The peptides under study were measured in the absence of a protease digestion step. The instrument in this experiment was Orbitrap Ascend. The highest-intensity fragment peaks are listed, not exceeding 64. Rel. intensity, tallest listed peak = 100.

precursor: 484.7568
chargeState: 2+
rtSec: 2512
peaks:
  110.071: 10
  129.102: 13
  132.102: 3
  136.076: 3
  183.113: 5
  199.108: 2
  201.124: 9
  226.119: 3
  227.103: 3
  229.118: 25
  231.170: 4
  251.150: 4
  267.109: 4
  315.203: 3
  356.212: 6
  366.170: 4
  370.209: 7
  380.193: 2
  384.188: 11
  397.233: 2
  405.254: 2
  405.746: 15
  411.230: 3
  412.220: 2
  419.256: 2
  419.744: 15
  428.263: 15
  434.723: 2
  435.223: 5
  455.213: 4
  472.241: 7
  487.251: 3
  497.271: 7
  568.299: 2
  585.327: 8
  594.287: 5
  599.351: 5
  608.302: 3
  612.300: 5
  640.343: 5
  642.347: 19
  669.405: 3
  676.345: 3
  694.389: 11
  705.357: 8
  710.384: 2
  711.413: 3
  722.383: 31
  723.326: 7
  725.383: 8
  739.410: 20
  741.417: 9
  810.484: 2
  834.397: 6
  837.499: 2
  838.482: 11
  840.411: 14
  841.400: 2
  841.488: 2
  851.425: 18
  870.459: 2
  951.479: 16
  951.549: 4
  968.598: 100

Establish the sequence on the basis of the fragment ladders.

The precursor at m/z 484.7568 with charge 2+ has a neutral mass of 967.499 Da.

With water plus a proton (19.018) as the starting point, the y ladder from the C-terminus reads:
y ion 384.188: +365.170 = a gap that this step does not resolve
y ion 497.271: +113.083 = L/I
y ion 612.300: +115.029 = D
y ion 725.383: +113.083 = L/I
y ion 840.411: +115.028 = D
Subtract the last y ion from the whole peptide (MH+): 128.10 = K

b-ion series, N-terminus onward, starting at 1.007 (a proton):
b ion 472.241: +471.234 = a gap that this step does not resolve
b ion 585.327: +113.086 = L/I
b ion 722.383: +137.056 = H
b ion 851.425: +129.042 = E
Subtract the last b ion from the whole peptide (MH+, less water): 99.07 = V

Calculated mass 967.497 Da; matched peptide KDIDIHEV. Note that the steps do not separate L from I.

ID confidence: confident
Peak annotations:
| m/z | ion |
|---|---|
| 384.19 | y3 |
| 497.27 | y4 |
| 612.30 | y5 |
| 725.38 | y6 |
| 840.41 | y7 |
| 472.24 | b4 |
| 585.33 | b5 |
| 722.38 | b6 |
| 851.43 | b7 |
| 229.12 | y2-H2O |
| 594.29 | y5-H2O |
| 226.12 | b2-H2O |
| 227.10 | b2-NH3 |
| 455.21 | b4-NH3 |
| 568.30 | b5-NH3 |
| 705.36 | b6-NH3 |
| 834.40 | b7-NH3 |
| 694.39 | a6 |
| 380.19 | int IHE |
| 110.07 | imm H |